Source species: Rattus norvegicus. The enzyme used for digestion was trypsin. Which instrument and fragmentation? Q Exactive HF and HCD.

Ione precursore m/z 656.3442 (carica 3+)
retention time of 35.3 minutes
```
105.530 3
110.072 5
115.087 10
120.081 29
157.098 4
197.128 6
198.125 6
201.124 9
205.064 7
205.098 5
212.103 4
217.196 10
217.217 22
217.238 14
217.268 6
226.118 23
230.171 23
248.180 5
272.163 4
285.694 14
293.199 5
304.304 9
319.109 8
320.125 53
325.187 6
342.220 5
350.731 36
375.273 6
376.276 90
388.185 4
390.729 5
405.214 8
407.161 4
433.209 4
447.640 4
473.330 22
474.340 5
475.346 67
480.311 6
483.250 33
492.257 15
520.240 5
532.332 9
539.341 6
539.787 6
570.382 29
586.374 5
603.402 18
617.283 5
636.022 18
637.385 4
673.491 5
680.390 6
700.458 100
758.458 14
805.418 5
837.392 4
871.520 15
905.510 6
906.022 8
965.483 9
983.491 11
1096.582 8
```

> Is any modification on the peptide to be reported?
Yes, the peptide has oxidation on M11 and a TMT 6/10/11-plex tag on K17.

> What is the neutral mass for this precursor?
Taking the proton mass 1.00728 off the m/z and then multiplying by 3 gives 1966.011 Da.

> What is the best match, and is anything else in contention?
FGDLSSASAIM(ox)GNPQVK(tmt)
Conf.: confident, 99%
Alternatives: nothing close

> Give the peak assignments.
imm F (120.081), PQ-CO internal (198.125), LS internal (201.124), M(ox)G internal (205.064), b2 (205.098), NP internal (212.103), PQ internal (226.118), cleaved tag (230.171), SAI internal (272.163), M(ox)GN internal (319.109), b3 (320.125), PQV internal (325.187), y4-NH3^2 (342.220), y4^2 (350.731), y1 (376.276), a4 (405.214), b4 (433.209), y2 (475.346), b5 (520.240), y3-NH3 (586.374), y3 (603.402), y4 (700.458), y6 (871.520)